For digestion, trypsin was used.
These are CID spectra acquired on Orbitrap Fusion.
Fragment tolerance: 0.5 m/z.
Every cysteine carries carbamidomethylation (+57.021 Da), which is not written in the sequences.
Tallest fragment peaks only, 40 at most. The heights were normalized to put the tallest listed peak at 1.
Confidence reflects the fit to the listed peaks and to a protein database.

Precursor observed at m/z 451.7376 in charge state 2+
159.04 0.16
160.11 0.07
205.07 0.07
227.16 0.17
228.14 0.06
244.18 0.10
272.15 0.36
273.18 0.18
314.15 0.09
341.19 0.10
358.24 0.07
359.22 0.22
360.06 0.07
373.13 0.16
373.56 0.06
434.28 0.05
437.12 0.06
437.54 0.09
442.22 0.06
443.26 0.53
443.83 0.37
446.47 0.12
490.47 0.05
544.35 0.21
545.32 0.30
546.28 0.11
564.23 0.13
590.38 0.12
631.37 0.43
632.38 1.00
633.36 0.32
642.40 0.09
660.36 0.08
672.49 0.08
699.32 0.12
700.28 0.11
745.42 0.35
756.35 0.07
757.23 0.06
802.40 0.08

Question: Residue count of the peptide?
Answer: Residue count: 8.

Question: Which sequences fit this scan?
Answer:
- TGLSWNPK (99%)

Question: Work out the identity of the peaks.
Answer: 631.37 [y5], 272.15 [b3], 545.32 [b5], 359.22 [b4], 544.35 [y4], 227.16 [y2-NH3], 546.28 [b5 isotope], 244.18 [y2 or a3], 341.19 [b4-H2O or y3-NH3], 642.40 [b6-NH3], 360.06 [b4 isotope], 358.24 [y3], 756.35 [b7]

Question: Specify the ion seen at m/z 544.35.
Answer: What appears at m/z 544.35 is y4, namely the last 4 residues (WNPK), charge 1+.

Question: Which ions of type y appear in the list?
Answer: y3, y4 and y5.

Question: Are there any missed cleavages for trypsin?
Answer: Missed sites: 0.